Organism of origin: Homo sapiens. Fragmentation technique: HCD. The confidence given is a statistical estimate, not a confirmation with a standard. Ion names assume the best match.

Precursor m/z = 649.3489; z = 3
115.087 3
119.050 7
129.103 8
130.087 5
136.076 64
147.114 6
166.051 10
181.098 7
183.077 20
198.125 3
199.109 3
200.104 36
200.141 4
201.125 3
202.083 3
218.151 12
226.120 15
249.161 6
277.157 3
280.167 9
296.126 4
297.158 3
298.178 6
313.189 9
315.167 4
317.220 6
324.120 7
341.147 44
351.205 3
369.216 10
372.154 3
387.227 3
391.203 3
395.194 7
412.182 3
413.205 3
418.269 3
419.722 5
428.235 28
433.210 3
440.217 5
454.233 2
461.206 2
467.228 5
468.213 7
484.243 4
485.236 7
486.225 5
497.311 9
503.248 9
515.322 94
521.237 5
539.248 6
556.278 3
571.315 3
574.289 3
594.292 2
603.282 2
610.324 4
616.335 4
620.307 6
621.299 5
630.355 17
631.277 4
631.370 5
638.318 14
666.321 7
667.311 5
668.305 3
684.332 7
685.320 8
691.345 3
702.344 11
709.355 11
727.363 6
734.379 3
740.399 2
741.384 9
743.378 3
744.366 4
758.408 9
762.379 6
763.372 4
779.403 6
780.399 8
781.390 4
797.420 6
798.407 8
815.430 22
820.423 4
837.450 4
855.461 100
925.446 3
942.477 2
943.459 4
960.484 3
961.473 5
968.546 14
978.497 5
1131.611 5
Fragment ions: {"129.103": "y1-H2O", "130.087": "y1-NH3", "136.076": "imm. Y", "147.114": "y1", "181.098": "int. PT-H2O", "183.077": "b2-NH3", "198.125": "int. PQ-CO", "199.109": "int. PT", "200.104": "b2", "200.141": "y2-H2O", "201.125": "y2-NH3", "202.083": "int. SN", "218.151": "y2", "226.120": "int. PQ", "249.161": "y5-H2O²⁺", "277.157": "int. LY", "280.167": "int. PTV-H2O", "297.158": "int. SNL-H2O", "298.178": "int. PTV", "313.189": "b3", "315.167": "int. SNL", "317.220": "y3", "341.147": "int. PQD", "369.216": "int. PTVA", "391.203": "int. NLY", "413.205": "int. DPTV", "418.269": "y4", "419.722": "y8-NH3²⁺", "428.235": "y8²⁺", "454.233": "int. LPQD", "484.243": "b5-NH3", "497.311": "y5-H2O", "515.322": "y5", "539.248": "int. PQDPT", "630.355": "y6", "638.318": "int. PQDPTV", "684.332": "b7-H2O", "685.320": "b7-NH3", "702.344": "b7", "740.399": "y7-H2O", "741.384": "y7-NH3", "758.408": "y7", "797.420": "b8-H2O", "798.407": "b8-NH3", "815.430": "b8", "837.450": "y8-H2O", "855.461": "y8", "960.484": "b9-H2O", "961.473": "b9-NH3", "968.546": "y9", "978.497": "b9", "1131.611": "y10"}
Proposed peptides:
1) AQISTSNLYLPQDPTVAK	99%
Modifications: none
Formula: C86H140N22O29
Calculated mass: 1945.0157 Da
Precursor error: +4.7 ppm
Intensity explained: 76%
Backbone bonds with an ion: 13 of 17
Taxon: Homo sapiens
Neutral mass: 1945.025 Da